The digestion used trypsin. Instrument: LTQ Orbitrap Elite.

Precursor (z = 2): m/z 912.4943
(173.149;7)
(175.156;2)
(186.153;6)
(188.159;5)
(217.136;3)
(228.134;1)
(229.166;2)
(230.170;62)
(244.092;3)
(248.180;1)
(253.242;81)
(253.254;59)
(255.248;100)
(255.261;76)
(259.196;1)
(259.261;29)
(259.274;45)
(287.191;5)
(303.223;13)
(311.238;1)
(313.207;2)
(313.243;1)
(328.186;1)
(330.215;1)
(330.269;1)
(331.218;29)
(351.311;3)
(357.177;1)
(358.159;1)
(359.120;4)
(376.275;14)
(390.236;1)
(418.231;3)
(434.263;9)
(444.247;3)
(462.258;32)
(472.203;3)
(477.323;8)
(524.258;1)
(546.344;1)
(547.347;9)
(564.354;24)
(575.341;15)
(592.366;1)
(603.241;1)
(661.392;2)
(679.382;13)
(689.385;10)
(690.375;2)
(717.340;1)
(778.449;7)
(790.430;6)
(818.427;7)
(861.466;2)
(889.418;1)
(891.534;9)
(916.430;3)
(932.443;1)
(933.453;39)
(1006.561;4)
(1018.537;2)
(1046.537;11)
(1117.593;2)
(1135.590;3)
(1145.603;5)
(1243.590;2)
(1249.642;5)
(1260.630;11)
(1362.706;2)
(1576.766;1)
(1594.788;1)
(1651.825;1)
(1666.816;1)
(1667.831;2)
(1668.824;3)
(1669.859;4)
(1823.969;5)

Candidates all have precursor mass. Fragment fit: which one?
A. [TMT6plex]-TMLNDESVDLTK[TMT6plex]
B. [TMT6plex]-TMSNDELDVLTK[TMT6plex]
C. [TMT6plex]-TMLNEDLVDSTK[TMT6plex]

Which one? C, [TMT6plex]-TMLNEDLVDSTK[TMT6plex].

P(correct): 99%
Identified fragments: {"376.28": "y_1+", "477.32": "y_2+", "564.35": "y_3+", "679.38": "y_4+", "778.45": "y_5+", "891.53": "y_6+", "1006.56": "y_7+", "1249.64": "y_9+", "331.22": "b_1+", "462.26": "b_2+", "575.34": "b_3+", "689.39": "b_4+", "818.43": "b_5+", "933.45": "b_6+", "1046.54": "b_7+", "1145.60": "b_8+", "1260.63": "b_9+", "546.34": "y_3-H2O+", "1117.59": "y_8-H2O+", "444.25": "b_2-H2O+", "916.43": "b_6-NH3+", "303.22": "a_1+", "434.26": "a_2+", "547.35": "a_3+", "661.39": "a_4+", "790.43": "a_5+", "1018.54": "a_7+", "1823.97": "prec+", "328.19": "int(DLV)", "357.18": "int(LNE)", "358.16": "int(EDL)", "359.12": "int(NED)", "472.20": "int(LNED)", "230.17": "tag ion"}